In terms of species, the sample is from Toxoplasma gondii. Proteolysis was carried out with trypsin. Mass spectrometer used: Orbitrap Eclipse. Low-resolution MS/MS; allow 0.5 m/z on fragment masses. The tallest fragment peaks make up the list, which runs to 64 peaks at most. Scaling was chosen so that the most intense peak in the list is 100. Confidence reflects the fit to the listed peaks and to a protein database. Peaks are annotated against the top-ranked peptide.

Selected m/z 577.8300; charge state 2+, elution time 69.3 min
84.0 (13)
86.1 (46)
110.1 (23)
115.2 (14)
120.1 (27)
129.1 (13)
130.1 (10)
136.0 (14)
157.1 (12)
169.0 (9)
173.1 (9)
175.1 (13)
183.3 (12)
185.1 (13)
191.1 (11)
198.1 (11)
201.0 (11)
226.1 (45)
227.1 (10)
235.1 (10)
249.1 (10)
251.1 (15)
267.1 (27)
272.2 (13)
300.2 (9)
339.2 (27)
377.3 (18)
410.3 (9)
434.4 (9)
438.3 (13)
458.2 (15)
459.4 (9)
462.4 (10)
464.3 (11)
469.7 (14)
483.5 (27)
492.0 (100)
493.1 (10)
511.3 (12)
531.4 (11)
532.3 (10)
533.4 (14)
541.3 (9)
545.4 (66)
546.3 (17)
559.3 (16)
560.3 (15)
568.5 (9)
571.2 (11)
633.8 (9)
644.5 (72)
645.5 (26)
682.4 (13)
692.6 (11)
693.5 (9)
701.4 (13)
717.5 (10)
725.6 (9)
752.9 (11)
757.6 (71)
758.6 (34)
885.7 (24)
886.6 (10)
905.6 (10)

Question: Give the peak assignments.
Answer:
| m/z | ion |
|---|---|
| 86.1 | imm L/I |
| 157.1 | y1-H2O |
| 173.1 | b2 |
| 175.1 | y1 |
| 492.0 | y9 2+ |
| 511.3 | b5 |
| 545.4 | y5 |
| 546.3 | y5 isotope |
| 644.5 | y6 |
| 645.5 | y6 isotope |
| 757.6 | y7 |
| 758.6 | y7 isotope |
| 885.7 | y8 |
| 886.6 | y8 isotope |
| 905.6 | b9-H2O |

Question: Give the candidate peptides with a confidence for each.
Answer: GDPQLVSLLGR - confident, 99%

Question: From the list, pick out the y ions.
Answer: y1, y5, y6, y7, y8 and y9.